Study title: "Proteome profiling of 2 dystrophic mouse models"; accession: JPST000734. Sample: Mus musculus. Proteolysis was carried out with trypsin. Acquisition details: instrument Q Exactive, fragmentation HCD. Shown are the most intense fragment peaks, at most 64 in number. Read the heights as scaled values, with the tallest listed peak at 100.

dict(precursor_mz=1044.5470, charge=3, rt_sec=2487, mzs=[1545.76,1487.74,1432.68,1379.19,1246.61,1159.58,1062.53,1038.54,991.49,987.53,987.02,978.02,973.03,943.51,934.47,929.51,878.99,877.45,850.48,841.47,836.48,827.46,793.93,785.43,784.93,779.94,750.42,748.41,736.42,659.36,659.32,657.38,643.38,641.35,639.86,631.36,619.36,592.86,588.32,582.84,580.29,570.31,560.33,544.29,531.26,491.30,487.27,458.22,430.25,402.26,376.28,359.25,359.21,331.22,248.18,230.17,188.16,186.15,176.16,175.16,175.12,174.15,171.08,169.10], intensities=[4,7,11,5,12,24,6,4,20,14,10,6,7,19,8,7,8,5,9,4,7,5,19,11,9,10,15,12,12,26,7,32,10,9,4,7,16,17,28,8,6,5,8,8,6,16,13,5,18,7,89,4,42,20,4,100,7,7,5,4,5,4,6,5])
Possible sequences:
- [+229.1629]-EAGTAPAK[+229.1629]EWSLGESPAGGEEQDK[+229.1629], 99%
Formula: C127[13C]12H218N31[15N]3O47; Mass error: +5.2 ppm; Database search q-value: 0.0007; Protein: Myosin-binding protein C, slow-type (Mybpc1, Q6P6L5); Position in protein: 27-50; Protein's organism: Mus musculus; Residues whose order the peaks leave open: P6-K8
Interpreted peaks: 376.28 y1, 491.30 y2, 619.36 y3, 748.41 y4, 877.45 y5, 934.47 y6, 991.49 y7, 1062.53 y8, 1159.58 y9, 580.29 y9++, 1246.61 y10, 1432.68 y12, 1545.76 y13, 359.21 b1, 430.25 b2, 487.27 b3, 588.32 b4, 659.36 b5, 592.86 b8++, 657.38 b9++, 750.42 b10++, 793.93 b11++, 850.48 b12++, 878.99 b13++, 943.51 b14++, 987.02 b15++, 359.25 y1-NH3, 570.31 b4-H2O, 641.35 b5-H2O, 784.93 b11-H2O++, 841.47 b12-H2O++, 978.02 b15-H2O++, 331.22 a1, 402.26 a2, 560.33 a4, 631.36 a5, 1038.54 parent-H2O+++, 169.10 AP internal, 230.17 tag ion, 785.43 b11-H2O++ M+1, 987.53 b15++ M+1